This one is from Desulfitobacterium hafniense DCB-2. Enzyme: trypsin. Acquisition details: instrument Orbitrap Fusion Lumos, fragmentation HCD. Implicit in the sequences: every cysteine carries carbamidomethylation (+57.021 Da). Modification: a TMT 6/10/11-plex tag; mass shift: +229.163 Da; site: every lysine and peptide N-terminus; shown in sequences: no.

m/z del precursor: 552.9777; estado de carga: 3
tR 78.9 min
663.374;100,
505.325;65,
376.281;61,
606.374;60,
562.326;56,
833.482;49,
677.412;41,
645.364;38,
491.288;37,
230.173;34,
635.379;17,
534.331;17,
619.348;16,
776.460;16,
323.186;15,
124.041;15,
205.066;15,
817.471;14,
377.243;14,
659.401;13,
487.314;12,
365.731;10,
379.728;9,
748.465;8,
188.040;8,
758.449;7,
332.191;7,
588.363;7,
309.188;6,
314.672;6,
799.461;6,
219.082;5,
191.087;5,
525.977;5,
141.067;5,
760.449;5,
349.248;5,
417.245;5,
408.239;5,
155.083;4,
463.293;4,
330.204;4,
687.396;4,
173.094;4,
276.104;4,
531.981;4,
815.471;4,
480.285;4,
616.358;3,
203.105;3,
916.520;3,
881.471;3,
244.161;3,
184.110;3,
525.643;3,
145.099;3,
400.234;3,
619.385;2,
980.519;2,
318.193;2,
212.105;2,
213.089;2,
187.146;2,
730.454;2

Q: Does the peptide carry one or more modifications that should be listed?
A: Yes, the peptide has oxidation on M7.

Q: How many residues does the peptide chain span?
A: Residue count: 11.

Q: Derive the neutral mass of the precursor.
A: The value is 1655.911 Da, the product of (m/z − 1.00728) and 3.

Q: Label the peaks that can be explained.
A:
145.099 AT-CO internal
155.083 AT-H2O internal
173.094 AT internal
191.087 M[Oxidation]A-CO internal
205.066 GM[Oxidation] internal
219.082 M[Oxidation]A internal
230.173 whole tag
244.161 y(2)-H2O(2+)
276.104 GM[Oxidation]A internal
330.204 y(4)-H2O(2+)
349.248 a(1)
376.281 y(1)
377.243 b(1)
463.293 a(2)
487.314 y(2)-H2O
491.288 b(2)
505.325 y(2)
534.331 a(3)
562.326 b(3)
588.363 y(3)-H2O
606.374 y(3)
635.379 a(4)
645.364 b(4)-H2O
659.401 y(4)-H2O
663.374 b(4)
677.412 y(4)
748.465 a(5)
758.449 b(5)-H2O
760.449 y(5)-CH4SO
776.460 b(5)
815.471 b(6)-H2O
817.471 y(6)-CH4SO
833.482 b(6)
881.471 y(6)
916.520 b(7)-CH4SO
980.519 b(7)

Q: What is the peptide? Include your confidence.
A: FNATIGM[Oxidation]ATEK, 0.99

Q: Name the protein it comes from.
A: Aminotransferase class I and II (Dhaf_2948, B8FYP8), residues 50 to 60.

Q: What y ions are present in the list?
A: y1, y2, y3, y4 and y6.

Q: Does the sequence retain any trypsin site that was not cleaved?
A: Missed cleavages: none.

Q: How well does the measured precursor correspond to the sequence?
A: The error is +9.3 ppm relative to the theoretical m/z of 552.9726.